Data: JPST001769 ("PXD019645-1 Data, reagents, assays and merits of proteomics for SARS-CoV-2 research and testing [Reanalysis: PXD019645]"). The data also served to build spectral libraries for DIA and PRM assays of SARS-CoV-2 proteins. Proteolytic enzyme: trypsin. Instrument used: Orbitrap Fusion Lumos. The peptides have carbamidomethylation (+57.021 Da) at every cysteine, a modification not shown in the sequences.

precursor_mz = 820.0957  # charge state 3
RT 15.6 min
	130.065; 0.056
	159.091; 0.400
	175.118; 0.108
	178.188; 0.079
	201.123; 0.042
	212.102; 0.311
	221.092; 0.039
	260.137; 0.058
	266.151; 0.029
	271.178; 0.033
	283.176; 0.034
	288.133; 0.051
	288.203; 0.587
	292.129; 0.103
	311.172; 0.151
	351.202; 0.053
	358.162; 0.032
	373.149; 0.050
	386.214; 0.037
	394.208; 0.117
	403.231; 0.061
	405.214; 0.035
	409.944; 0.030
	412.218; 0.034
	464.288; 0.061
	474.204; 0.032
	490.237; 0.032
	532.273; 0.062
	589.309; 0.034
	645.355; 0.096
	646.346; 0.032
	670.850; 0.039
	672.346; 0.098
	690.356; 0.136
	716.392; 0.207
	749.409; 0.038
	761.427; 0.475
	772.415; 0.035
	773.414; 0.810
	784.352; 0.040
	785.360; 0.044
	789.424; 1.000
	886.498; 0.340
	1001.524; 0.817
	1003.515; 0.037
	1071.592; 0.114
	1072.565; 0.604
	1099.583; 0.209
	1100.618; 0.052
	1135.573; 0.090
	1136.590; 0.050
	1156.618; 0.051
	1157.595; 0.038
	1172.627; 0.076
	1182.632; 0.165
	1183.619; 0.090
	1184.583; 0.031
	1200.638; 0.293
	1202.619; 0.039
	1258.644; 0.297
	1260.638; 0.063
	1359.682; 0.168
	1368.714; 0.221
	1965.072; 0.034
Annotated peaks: {"175.118": "y1", "288.203": "y2", "403.231": "y3", "532.273": "y4", "645.355": "y5", "716.392": "y6", "773.414": "y7", "886.498": "y8", "1001.524": "y9", "1072.565": "y10", "1258.644": "y11", "1359.682": "y12", "490.237": "b4", "589.309": "b5", "690.356": "b6", "789.424": "b7", "1099.583": "b10", "1200.638": "b11", "271.178": "y2-NH3", "672.346": "b6-H2O", "386.214": "b7-H2O(2+)", "1182.632": "b11-H2O", "1183.619": "b11-NH3", "1368.714": "b12-H2O", "761.427": "a7", "1071.592": "a10", "201.123": "internal-VT", "212.102": "internal-PN", "260.137": "internal-TW-CO", "288.133": "internal-TW", "311.172": "internal-VPN", "358.162": "internal-LED", "373.149": "internal-WAD", "405.214": "internal-GFVT", "412.218": "internal-TVPN", "159.091": "imm. W"}
Best match: REGFVTVPNVTWADIGALEDIR [99%]
Calculated mass: 2457.2652 Da
Mass error: +0.0 ppm
Backbone bonds with an ion: 16 of 21
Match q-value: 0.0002
Precursor neutral mass: 2457.265 Da
Stretches of unproven order: R1-F4, P8-V10